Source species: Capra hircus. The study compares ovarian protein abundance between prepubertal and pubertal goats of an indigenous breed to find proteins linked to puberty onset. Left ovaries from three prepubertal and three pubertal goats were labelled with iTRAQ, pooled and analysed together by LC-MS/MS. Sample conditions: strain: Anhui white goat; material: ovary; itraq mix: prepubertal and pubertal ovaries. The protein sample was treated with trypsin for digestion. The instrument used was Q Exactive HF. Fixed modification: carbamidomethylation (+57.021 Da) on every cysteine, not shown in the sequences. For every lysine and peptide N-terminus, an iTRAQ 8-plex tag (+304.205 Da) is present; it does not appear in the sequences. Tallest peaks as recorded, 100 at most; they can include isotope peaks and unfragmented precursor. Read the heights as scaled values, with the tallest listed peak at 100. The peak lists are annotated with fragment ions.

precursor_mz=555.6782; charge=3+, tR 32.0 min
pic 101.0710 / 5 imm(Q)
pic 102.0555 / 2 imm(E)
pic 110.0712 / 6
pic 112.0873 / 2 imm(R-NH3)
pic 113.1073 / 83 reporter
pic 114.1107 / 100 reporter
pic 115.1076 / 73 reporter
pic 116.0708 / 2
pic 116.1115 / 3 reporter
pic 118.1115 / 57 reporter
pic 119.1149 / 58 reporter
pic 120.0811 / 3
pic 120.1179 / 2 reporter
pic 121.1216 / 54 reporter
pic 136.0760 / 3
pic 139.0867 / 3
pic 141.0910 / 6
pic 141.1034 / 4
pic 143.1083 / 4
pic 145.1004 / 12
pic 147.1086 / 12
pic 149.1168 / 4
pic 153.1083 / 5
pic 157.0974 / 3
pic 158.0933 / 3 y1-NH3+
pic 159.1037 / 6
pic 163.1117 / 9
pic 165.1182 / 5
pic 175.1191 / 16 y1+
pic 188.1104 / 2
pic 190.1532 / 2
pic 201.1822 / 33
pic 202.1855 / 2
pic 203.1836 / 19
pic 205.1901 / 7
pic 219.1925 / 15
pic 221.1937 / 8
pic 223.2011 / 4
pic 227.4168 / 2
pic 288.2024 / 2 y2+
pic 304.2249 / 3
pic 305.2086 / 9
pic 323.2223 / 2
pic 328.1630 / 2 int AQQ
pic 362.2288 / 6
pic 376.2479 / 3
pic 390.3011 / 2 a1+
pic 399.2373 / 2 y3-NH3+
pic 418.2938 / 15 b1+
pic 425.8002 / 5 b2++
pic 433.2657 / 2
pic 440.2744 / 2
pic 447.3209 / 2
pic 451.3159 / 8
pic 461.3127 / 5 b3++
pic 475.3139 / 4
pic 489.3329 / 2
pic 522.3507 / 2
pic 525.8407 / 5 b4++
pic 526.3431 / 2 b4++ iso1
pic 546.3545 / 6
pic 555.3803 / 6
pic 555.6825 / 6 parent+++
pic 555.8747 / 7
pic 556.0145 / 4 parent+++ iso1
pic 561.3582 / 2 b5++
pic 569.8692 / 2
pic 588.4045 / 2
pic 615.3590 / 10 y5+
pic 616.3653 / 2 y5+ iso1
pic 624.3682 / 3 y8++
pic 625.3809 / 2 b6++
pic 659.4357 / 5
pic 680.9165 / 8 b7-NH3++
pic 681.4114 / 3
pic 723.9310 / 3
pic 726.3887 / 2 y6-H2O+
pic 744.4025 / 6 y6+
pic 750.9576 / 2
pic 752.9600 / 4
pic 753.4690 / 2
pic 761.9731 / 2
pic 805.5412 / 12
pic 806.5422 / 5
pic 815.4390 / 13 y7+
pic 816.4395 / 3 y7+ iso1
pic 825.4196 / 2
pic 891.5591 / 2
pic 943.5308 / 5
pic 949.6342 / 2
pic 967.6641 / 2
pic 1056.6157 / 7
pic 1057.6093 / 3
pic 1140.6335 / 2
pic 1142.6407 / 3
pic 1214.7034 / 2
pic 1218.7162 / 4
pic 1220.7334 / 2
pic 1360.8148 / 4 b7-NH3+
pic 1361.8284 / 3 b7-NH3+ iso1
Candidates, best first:
* LKAEAQQLR (0.99)
Elemental formula: C59[13C]14H129N21[15N]2O20
Theoretical neutral mass: 1664.0195 Da
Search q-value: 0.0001
Species: Capra hircus
Observed mass: 1664.013 Da